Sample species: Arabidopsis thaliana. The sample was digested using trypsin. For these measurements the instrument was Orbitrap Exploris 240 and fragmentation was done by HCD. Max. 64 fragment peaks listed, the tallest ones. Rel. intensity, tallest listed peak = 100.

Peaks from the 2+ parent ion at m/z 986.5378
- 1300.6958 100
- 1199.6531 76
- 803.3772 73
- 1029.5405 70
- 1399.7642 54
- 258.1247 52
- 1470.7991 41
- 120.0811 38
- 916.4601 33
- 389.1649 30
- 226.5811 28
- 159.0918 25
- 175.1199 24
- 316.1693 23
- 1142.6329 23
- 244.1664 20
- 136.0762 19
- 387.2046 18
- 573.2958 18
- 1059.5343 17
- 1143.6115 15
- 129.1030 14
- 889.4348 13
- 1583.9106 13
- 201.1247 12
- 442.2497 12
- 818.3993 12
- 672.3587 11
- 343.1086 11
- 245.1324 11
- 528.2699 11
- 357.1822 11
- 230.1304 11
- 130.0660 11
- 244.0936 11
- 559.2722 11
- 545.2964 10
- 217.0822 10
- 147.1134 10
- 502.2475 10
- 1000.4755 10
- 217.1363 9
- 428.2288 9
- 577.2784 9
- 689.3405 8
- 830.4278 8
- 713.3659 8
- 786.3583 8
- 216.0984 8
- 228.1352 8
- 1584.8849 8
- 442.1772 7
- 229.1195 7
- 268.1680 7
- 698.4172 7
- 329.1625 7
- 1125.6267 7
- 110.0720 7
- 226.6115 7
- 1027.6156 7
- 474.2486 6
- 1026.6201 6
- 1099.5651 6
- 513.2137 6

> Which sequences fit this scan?
WAMLAVTGIIIPEC(cam)LER, probability 0.90

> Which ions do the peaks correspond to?
immonium W: 159.09
y1: 175.12
int VT: 201.12
int ML-CO: 217.14
a2: 230.13
int ML: 245.13
b2: 258.12
int AML: 316.17
b3: 389.16
b4: 502.25
a5: 545.30
y4-H2O: 559.27
b5: 573.30
y4: 577.28
b6: 672.36
y6-NH3: 786.36
y6: 803.38
b8: 830.43
y7: 916.46
y8: 1029.54
y9: 1142.63
y10: 1199.65
y11: 1300.70
y12: 1399.76
y13: 1470.80
y14: 1583.91